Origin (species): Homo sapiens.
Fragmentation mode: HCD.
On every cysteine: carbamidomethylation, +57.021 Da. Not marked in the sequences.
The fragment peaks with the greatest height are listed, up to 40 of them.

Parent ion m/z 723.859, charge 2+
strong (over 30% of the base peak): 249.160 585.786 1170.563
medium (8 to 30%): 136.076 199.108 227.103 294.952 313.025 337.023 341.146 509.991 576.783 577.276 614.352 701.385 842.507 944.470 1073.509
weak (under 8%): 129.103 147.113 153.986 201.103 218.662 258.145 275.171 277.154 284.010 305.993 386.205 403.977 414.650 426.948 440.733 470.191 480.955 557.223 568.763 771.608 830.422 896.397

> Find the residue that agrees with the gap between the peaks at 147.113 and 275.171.
A gap of 128.058 fits glutamine (Q), residue mass 128.059.

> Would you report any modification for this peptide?
Modifications to report: none.

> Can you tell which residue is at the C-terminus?
Residue: lysine (K).

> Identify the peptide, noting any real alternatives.
#1 YIPENESPLEQK, probability 0.99

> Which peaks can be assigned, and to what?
{"y1-18": 129.103, "immonium Y": 136.076, "y1": 147.113, "int(PE-28)": 199.108, "int(PE)": 227.103, "a2": 249.160, "y2-17": 258.145, "y2": 275.171, "b2": 277.154, "int(PEN)": 341.146, "y3-18": 386.205, "int(PENE)": 470.191, "int(PENES)": 557.223, "y10-18^2": 576.783, "y10-17^2": 577.276, "y10^2": 585.786, "y5": 614.352, "y6": 701.385, "y7": 830.422, "y8": 944.470, "y9": 1073.509, "y10": 1170.563}